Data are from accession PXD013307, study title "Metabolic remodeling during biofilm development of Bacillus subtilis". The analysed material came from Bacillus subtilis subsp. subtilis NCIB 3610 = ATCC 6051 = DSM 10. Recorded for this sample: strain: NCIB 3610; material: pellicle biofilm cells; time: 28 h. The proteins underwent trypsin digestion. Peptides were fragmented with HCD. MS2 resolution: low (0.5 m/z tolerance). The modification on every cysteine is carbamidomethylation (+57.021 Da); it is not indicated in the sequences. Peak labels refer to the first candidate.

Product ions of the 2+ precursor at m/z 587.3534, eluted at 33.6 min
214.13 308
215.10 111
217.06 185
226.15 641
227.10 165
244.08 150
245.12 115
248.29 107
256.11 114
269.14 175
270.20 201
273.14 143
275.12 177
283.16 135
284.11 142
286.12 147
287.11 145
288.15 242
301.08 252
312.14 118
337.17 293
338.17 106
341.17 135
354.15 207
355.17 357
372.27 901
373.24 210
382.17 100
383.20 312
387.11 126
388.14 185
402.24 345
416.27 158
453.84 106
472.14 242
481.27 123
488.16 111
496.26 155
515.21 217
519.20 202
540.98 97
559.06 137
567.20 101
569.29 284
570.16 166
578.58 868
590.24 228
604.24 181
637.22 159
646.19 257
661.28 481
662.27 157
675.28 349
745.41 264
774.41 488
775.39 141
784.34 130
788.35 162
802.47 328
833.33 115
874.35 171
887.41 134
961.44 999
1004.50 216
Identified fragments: 275.12 is y2, 372.27 is y3, 519.20 is y4, 590.24 is y5, 661.28 is y6, 774.41 is y7, 887.41 is y8, 802.47 is b8, 354.15 is y3-H2O, 355.17 is y3-NH3, 382.17 is b4-H2O, 383.20 is b4-NH3, 567.20 is b6-NH3, 637.22 is b7-H2O, 784.34 is b8-H2O, 578.58 is prec-H2O++, 373.24 is y3 M+1, 662.27 is y6 M+1, 775.39 is y7 M+1
Ranked matches:
  QGTILAAFPKK [very strong]
Mods: none; Theoretical neutral mass: 1172.6917 Da; Precursor mass error: +0.4 ppm; Explained intensity: 38%; Bond coverage: 7 of 10; Organism: Bacillus subtilis; Measured neutral mass: 1172.692 Da; Order not fixed by the main ion series: Q1-T3